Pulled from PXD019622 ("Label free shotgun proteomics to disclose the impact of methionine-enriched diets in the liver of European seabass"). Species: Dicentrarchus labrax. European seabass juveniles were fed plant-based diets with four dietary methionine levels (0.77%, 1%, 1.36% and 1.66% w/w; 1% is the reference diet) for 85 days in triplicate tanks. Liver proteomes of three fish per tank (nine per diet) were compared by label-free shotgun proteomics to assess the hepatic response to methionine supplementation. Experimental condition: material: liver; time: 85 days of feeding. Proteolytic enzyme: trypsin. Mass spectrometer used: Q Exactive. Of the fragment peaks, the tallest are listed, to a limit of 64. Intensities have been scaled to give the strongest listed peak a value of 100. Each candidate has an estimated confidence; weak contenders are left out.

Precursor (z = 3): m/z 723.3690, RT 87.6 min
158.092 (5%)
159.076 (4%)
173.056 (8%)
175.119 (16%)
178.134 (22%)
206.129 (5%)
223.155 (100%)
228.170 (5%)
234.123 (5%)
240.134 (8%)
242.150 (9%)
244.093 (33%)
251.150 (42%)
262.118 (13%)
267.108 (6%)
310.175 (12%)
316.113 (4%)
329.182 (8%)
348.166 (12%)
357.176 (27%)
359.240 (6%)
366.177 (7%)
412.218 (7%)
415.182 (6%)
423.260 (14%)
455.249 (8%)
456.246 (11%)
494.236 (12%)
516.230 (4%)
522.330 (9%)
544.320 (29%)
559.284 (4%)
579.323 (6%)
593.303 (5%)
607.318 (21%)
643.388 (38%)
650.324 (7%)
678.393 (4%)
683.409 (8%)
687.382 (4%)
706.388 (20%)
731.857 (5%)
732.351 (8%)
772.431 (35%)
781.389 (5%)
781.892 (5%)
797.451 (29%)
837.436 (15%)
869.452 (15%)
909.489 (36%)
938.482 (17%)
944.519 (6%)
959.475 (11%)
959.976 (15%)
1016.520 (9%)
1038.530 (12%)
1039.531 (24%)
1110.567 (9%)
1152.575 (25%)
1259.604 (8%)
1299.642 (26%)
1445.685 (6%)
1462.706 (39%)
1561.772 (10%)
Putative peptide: HIDGALVYFNEHEVGQALR
Estimated probability: 0.99
Not ruled out: none
Modifications: none
Chemical formula: C97H146N28O29
Matched intensity: 74%
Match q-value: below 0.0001
Order not shown by the fragments: H1-I2, G4-A5, G15-Q16, A17-L18
Explained peaks:
223.155  a2
251.150  b2
1462.706  y12
643.388  y6
909.489  y8
772.431  y7
244.093  internal NE
544.320  y5
357.176  internal IDGA
1299.642  y11
1152.575  y10
607.318  b6
706.388  b7
175.119  y1
869.452  b8
959.976  y17++ iso1
262.118  internal FN
494.236  b5
1038.530  y9
348.166  b3-H2O
959.475  y17++
1561.772  y13
1016.520  b9
242.150  internal GAL
455.249  y8++
173.056  internal DG
1259.604  b11
366.177  b3
650.324  y11++
267.108  internal EH
1445.685  y12-NH3
359.240  y3
579.323  a6
158.092  y1-NH3
781.892  y13++ iso1
234.123  internal FN-CO
731.857  y12++
781.389  y13++
678.393  a7